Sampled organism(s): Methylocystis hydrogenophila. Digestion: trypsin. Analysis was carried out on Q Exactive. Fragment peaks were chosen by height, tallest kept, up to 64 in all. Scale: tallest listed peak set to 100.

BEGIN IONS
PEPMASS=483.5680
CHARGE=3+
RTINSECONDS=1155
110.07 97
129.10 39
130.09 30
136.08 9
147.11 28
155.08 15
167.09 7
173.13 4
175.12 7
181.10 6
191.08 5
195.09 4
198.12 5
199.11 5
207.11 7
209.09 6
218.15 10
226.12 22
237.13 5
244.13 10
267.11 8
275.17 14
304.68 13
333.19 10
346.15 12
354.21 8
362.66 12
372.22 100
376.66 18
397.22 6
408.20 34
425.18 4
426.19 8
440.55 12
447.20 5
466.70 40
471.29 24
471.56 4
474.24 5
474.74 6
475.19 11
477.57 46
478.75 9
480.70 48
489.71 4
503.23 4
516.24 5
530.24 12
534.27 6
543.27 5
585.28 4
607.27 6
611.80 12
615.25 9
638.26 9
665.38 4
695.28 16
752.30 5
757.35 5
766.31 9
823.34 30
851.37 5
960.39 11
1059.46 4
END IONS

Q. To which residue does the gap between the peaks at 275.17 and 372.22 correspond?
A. Peak-to-peak difference 97.05; matches proline (P), residue mass 97.05.

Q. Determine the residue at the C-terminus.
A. Lysine, K.

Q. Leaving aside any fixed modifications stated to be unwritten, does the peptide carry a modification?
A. Negative.

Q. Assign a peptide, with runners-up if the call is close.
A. EPHEYGAGHVPGAK
Certainty: 99%
Other candidates: none found

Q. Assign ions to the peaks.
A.
mz,ion
147.11,y1 +K
218.15,y2 +A
275.17,y3 +G
372.22,y4 +P
471.29,y5 +V
304.68,y6 2+ +H
665.38,y7 +G
333.19,y7 2+
397.22,y9 2+ +GA
478.75,y10 2+ +Y
543.27,y11 2+ +E
611.80,y12 2+ +H
408.20,y12 3+
440.55,y13 3+ +P
489.71,b9 2+
129.10,y1-H2O
130.09,y1-NH3
354.21,y4-H2O
534.27,y11-H2O 2+
209.09,b2-H2O
346.15,b3-H2O
475.19,b4-H2O
638.26,b5-H2O
695.28,b6-H2O
766.31,b7-H2O
823.34,b8-H2O
960.39,b9-H2O
480.70,b9-H2O 2+
1059.46,b10-H2O
530.24,b10-H2O 2+
607.27,b12-H2O 2+
199.11,a2
477.57,prec-H2O 3+
155.08,PG internal
167.09,GH-CO internal
195.09,GH internal
226.12,PGA internal
237.13,HV internal
267.11,HE internal
110.07,immonium H
136.08,immonium Y